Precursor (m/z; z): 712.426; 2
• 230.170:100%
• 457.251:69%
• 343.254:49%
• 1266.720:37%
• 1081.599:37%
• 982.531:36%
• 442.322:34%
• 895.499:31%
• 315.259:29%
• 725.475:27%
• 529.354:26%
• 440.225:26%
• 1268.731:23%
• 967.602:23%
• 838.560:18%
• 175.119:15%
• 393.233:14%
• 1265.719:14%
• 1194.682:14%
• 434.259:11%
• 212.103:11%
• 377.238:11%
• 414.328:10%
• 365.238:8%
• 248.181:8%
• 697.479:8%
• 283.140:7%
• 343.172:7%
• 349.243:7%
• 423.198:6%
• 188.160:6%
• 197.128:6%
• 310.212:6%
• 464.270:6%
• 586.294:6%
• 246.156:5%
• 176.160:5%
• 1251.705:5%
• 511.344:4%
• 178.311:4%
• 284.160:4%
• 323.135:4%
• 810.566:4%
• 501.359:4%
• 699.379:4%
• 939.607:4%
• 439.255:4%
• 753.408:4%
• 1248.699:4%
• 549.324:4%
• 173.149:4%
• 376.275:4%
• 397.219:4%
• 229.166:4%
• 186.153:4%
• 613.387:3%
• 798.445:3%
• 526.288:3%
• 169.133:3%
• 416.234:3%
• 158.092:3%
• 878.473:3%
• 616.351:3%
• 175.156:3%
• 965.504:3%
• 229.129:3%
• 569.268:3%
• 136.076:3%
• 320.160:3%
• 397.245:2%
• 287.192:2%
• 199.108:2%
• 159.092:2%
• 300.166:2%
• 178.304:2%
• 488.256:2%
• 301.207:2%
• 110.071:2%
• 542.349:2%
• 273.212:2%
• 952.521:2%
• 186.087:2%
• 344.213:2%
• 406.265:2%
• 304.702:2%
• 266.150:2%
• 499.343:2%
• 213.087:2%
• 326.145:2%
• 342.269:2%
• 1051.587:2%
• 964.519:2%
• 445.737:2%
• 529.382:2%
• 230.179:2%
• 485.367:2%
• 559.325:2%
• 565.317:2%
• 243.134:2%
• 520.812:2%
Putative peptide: (+229.16)-LVSPVLEPNAR
Confidence: 0.99
Alternative assignments: none
Explained intensity: 69%; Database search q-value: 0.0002; Taxon: Mus musculus; Measured neutral mass: 1422.837 Da; Termini: one end was not made by the enzyme
Peak labels: y1+ 175.119, y2+ 246.156, y4+ 457.251, y5+ 586.294, y6+ 699.379, y7+ 798.445, y8+ 895.499, y9+ 982.531, y10+ 1081.599, b1+ 343.254, b2+ 442.322, b3+ 529.354, b5+ 725.475, b6+ 838.560, b7+ 967.602, y1-NH3+ 158.092, y2-NH3+ 229.129, y3-NH3+ 343.172, y4-NH3+ 440.225, y5-NH3+ 569.268, y8-NH3+ 878.473, y9-H2O+ 964.519, y9-NH3+ 965.504, b3-H2O+ 511.344, a1+ 315.259, a2+ 414.328, a3+ 501.359, a5+ 697.479, a6+ 810.566, a7+ 939.607, int PV-CO 169.133, int NA 186.087, int PV 197.128, int PN 212.103, int LE 243.134, int VSP-H2O 266.150, int PNA 283.140, int VSP 284.160, int PVL 310.212, int SPVL 397.245, int PVLE 439.255, cleaved tag 230.170

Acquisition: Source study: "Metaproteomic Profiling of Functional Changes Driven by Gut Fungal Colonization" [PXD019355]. The sample is from Mus musculus. Sample conditions: material: jejunal tissue. Proteins were digested with trypsin. Precursors were fragmented using HCD; instrument: Orbitrap Fusion Lumos.